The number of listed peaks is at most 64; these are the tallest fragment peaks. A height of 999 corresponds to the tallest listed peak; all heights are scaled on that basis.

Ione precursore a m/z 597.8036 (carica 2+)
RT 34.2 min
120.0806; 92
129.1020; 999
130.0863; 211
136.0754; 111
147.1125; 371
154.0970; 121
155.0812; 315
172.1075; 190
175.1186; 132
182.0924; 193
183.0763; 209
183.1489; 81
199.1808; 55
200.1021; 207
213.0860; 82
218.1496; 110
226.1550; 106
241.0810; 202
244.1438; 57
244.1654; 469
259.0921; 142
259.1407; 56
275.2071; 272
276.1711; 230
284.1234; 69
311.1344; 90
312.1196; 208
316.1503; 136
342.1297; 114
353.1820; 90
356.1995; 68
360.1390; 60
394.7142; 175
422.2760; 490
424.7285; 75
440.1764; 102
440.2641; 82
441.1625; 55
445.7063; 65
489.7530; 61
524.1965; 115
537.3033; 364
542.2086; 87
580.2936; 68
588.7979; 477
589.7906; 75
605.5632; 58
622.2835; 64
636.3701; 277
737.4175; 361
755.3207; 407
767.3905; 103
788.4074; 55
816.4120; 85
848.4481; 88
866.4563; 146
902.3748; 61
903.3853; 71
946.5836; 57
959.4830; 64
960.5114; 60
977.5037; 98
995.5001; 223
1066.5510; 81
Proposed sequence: QAEETVDFKK
Confidence in the match: 99%
Share of listed intensity explained: 69%
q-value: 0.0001
From protein: Nucleolar MIF4G domain-containing protein 1 (NOM1, Q5C9Z4)
Order taken from the database: none
Fragment assignments:
ion	m/z
y1	147.1125
y2	275.2071
y3	422.2760
y4	537.3033
y5	636.3701
y6	737.4175
y7	866.4563
y8	995.5001
y9	1066.5510
b2	200.1021
y1-H2O	129.1020
y1-NH3	130.0863
y7-H2O	848.4481
y7-H2O++	424.7285
y8-H2O	977.5037
b2-H2O	182.0924
b2-NH3	183.0763
b3-H2O	311.1344
b3-NH3	312.1196
b4-H2O	440.1764
b4-NH3	441.1625
b5-NH3	542.2086
b7-H2O	755.3207
a2	172.1075
precursor-H2O++	588.7979
int(EE-H2O)	241.0810
int(EE)	259.0921
int(FK)	276.1711
int(TVD)	316.1503
int(EET-H2O)	342.1297
int(EET)	360.1390
Imm-F	120.0806

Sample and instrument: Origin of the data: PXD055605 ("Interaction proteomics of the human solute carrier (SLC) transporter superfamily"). The sample was prepared from Homo sapiens. Peptides were produced with trypsin as the protease. The measurements used Q Exactive as the mass spectrometer and HCD for fragmentation.